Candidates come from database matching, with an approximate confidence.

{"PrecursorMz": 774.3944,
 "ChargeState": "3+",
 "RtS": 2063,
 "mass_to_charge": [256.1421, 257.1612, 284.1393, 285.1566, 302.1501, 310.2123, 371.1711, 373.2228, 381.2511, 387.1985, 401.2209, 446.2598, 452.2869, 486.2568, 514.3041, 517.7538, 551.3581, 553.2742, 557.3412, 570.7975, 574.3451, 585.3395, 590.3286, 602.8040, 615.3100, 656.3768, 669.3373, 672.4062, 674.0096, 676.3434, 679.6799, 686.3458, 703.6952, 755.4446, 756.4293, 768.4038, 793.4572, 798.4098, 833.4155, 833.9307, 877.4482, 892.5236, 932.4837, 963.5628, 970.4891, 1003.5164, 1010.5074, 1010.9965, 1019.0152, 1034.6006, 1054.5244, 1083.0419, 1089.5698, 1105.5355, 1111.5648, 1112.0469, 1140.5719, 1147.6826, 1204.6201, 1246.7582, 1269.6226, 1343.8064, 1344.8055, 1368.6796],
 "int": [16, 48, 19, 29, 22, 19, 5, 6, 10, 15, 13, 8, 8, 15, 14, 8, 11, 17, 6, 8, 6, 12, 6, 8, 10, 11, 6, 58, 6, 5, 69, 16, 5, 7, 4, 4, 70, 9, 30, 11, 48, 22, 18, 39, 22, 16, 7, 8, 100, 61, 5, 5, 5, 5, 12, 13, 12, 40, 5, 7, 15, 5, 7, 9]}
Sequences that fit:
1. VGGAPWSANLVEHAVFAEVPDR (prob. 99%)
Molecular formula: C105H157N29O31 | Calculated mass: 2320.1600 Da | Bonds covered: 17 of 21 | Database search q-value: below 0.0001 | Source protein: Terpene synthase (MXAN_6247, Q1CYZ7) | Observed mass: 2320.161 Da | Residues the ladder does not order: N9-L10, E18-V19, P20-R22
Matched peaks: {"y18²⁺": 1019.0152, "a4": 257.1612, "y16²⁺": 877.4482, "y7": 833.4155, "b4": 285.1566, "y17²⁺": 970.4891, "y8": 932.4837, "y6": 686.3458, "y9": 1003.5164, "y3": 387.1985, "y11": 1269.6226, "y10": 1140.5719, "y21²⁺": 1111.5648, "y15²⁺": 833.9307, "y5": 615.3100, "y14²⁺": 798.4098, "y12": 1368.6796, "y10²⁺": 570.7975, "y18-NH3²⁺": 1010.5074, "int(PWSANL)": 669.3373, "y12-NH3²⁺": 676.3434, "y19²⁺": 1054.5244, "y20²⁺": 1083.0419, "int(PWS)": 371.1711}

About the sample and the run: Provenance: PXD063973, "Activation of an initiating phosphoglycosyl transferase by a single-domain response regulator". Species of origin: Myxococcus xanthus DK 1622. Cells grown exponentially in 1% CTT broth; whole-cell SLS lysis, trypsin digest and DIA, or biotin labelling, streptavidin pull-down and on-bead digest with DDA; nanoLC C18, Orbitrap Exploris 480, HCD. Experimental condition: strain: DK1622 background; material: cells. Proteolytic enzyme: trypsin. The spectra come from Orbitrap Exploris 480, and fragmentation was by HCD.